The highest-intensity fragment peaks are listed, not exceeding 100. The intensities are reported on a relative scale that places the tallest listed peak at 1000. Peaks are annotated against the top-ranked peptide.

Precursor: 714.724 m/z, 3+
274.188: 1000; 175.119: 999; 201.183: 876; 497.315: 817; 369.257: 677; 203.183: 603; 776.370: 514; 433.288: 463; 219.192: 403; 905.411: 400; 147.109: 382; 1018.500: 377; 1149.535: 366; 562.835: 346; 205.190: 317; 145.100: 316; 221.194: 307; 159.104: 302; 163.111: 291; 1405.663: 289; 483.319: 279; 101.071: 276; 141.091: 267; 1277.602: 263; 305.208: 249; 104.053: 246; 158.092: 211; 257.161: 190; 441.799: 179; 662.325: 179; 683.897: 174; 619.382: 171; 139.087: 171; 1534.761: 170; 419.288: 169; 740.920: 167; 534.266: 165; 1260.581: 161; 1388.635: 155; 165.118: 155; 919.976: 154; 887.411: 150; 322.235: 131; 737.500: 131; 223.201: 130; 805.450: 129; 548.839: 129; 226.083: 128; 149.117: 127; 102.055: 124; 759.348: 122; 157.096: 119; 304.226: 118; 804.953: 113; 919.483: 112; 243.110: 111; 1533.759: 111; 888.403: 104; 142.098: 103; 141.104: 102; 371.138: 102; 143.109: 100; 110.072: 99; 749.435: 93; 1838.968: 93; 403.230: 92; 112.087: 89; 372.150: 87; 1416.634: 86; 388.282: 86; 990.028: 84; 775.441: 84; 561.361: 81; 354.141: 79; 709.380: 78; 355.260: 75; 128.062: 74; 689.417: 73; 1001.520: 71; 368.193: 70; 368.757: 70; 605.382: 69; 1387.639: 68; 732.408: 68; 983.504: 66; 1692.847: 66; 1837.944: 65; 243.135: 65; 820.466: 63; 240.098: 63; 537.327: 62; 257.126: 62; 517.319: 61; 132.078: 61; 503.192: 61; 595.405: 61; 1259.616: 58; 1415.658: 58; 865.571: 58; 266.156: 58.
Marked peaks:
y1 +R 175.119
y2 +V 274.188
y3 +E 403.230
y4 +M 534.266
y5 +Q 662.325
y6 +N 776.370
y7 +E 905.411
y8 +L 1018.500
y9 +M 1149.535
y10 +Q 1277.602
y11 +Q 1405.663
b1 +[iTRAQ8plex]-K[iTRAQ8plex] 737.500
b1++ 369.257
b2 +Q 865.571
b2++ 433.288
b3++ +Q 497.315
b4++ +M 562.835
b5++ +L 619.382
b6++ +E 683.897
b7++ +N 740.920
b8++ +Q 804.953
y1-NH3 158.092
y2-NH3 257.161
y6-NH3 759.348
y7-H2O 887.411
y7-NH3 888.403
y10-NH3 1260.581
y11-H2O 1387.639
y11-NH3 1388.635
b7-NH3++ 732.408
int(NQ) 243.110
int(LE) 243.135
int(ENQ-H2O) 354.141
int(ENQ) 372.150
int(ENQM) 503.192
immonium Q 101.071
immonium E 102.055
immonium M 104.053
immonium R-NH3 112.087
b8++ iso1 805.450
Proposed sequence: [iTRAQ8plex]-K[iTRAQ8plex]QQMLENQMEVR
Probability correct: 0.99
Also possible: none
Modified residues: an iTRAQ 8-plex tag on the N-terminus and an iTRAQ 8-plex tag on K1 | Formula: C76[13C]14H156N26[15N]2O27S2 | Monoisotopic mass: 2141.1547 Da | Share of listed intensity explained: 53% | Cleavages seen: 11 of 11 | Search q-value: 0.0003 | Organism: Capra hircus | Measured neutral mass: 2141.150 Da | Stretches of unproven order: none

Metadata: Taxonomy: Capra hircus. Recorded for this sample: strain: Anhui white goat; material: ovary; itraq mix: prepubertal and pubertal ovaries. The digest was prepared with trypsin. The data come from Q Exactive HF.